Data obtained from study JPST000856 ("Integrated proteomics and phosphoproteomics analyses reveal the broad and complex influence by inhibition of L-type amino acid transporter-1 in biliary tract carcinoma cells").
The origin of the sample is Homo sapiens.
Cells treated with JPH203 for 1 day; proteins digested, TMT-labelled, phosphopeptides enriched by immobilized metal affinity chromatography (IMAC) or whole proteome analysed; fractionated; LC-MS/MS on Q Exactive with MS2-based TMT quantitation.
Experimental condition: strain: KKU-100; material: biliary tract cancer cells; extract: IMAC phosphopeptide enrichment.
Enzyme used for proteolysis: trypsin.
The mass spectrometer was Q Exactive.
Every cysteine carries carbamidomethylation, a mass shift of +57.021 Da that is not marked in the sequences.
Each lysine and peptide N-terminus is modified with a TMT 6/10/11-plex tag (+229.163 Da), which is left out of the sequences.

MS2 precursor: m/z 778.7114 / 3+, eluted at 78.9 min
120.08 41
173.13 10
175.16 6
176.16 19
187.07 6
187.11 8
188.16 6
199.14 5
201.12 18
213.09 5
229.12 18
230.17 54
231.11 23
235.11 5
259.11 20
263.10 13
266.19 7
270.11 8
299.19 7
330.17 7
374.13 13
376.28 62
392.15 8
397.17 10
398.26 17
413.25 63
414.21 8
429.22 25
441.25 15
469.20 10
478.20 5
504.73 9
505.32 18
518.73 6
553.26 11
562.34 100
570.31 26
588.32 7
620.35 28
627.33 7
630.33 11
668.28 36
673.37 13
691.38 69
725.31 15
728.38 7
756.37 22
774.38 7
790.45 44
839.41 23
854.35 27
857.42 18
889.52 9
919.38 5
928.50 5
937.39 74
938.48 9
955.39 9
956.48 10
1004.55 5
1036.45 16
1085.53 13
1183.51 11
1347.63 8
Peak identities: 376.28 is y1 +K; 505.32 is y2 +E; 562.34 is y3 +G; 691.38 is y4 +E; 790.45 is y5 +V; 889.52 is y6 +V; 1004.55 is y7 +D; 397.17 is b1 +S[+79.9663]; 553.26 is b3 +VG; 668.28 is b4 +D; 725.31 is b5 +G; 854.35 is b6 +E; 955.39 is b7 +T; 1183.51 is b9 +VE; 673.37 is y4-H2O; 398.26 is b2-H3PO4; 570.31 is b4-H3PO4; 627.33 is b5-H3PO4; 756.37 is b6-H3PO4; 857.42 is b7-H3PO4; 937.39 is b7-H2O; 956.48 is b8-H3PO4; 1036.45 is b8-H2O; 1085.53 is b9-H3PO4; 1347.63 is b11-H3PO4; 173.13 is int TV-CO; 187.07 is int GE; 199.14 is int VV; 201.12 is int TV; 229.12 is int VE; 235.11 is int FD-CO; 263.10 is int FD; 330.17 is int ETV; 374.13 is int EFD-H2O; 392.15 is int EFD; 120.08 is Imm-F; 230.17 is tag ion
Putative IDs:
1. S[+79.9663]VGDGETVEFDVVEGEK (confidence 99%)
Modified residues: phosphorylation on S1; Elemental formula: C92[13C]8H159N20[15N]2O39P; Calculated monoisotopic mass: 2333.1081 Da; Explained intensity: 71%; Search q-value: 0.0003; Measured neutral mass: 2333.112 Da; Residues the ladder does not order: V2-G3, V8-E9